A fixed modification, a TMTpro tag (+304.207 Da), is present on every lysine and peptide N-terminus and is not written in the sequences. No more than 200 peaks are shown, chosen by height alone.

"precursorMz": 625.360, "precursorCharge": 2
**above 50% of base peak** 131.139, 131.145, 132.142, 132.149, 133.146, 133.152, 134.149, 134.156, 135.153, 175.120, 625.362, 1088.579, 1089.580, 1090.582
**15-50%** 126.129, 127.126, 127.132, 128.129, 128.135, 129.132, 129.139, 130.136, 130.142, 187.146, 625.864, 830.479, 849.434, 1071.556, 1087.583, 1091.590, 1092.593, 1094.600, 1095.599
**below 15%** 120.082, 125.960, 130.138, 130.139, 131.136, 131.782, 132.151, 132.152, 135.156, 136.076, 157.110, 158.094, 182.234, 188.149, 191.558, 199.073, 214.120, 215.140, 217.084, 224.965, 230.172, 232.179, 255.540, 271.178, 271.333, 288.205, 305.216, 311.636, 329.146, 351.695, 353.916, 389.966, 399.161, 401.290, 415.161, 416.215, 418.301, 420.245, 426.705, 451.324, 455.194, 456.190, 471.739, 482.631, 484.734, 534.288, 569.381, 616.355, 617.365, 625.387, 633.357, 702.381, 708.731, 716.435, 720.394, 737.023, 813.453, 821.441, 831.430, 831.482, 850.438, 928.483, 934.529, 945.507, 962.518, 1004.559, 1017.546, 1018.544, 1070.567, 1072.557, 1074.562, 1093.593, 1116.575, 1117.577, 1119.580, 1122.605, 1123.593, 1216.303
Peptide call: DNVSEILR (99%)
PTMs: only the fixed ones; Monoisotopic mass: 1248.6999 Da; Share of listed intensity explained: 70%; Bonds covered: 7 of 7; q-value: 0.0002; Protein match: Bromodomain adjacent to zinc finger domain protein 2A (Baz2a, Q91YE5); Protein positions: 926-933; Species: Mus musculus; Stretches of unproven order: none
Peak annotations: 126.129 = tag reporter, 127.126 = tag reporter, 127.132 = tag reporter, 128.129 = tag reporter, 128.135 = tag reporter, 129.132 = tag reporter, 129.139 = tag reporter, 130.136 = tag reporter, 130.138 = tag reporter, 130.139 = tag reporter, 130.142 = tag reporter, 131.136 = tag reporter, 131.139 = tag reporter, 131.145 = tag reporter, 132.142 = tag reporter, 132.149 = tag reporter, 132.151 = tag reporter, 132.152 = tag reporter, 133.146 = tag reporter, 133.152 = tag reporter, 134.149 = tag reporter, 134.156 = tag reporter, 135.153 = tag reporter, 135.156 = tag reporter, 157.110 = y1-H2O+, 158.094 = y1-NH3+, 175.120 = y1+, 271.178 = y2-NH3+, 288.205 = y2+, 305.216 = cleaved tag, 401.290 = y3+, 420.245 = b1+, 534.288 = b2+, 616.355 = precursor-H2O++, 625.362 = precursor++, 625.864 = precursor++ 13C, 633.357 = b3+, 702.381 = b4-H2O+, 716.435 = y6+, 720.394 = b4+, 813.453 = y7-NH3+, 821.441 = a5+, 830.479 = y7+, 831.430 = b5-H2O+, 831.482 = y7+ 13C, 849.434 = b5+, 850.438 = b5+ 13C, 934.529 = a6+, 962.518 = b6+

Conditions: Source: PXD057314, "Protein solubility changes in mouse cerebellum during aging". The biological source of the sample is Mus musculus. Experimental condition: run type: fraction series; material: cerebellum; fraction: 54. Protease used: trypsin. Instrument used: Orbitrap Exploris 480. Fragmentation used: HCD.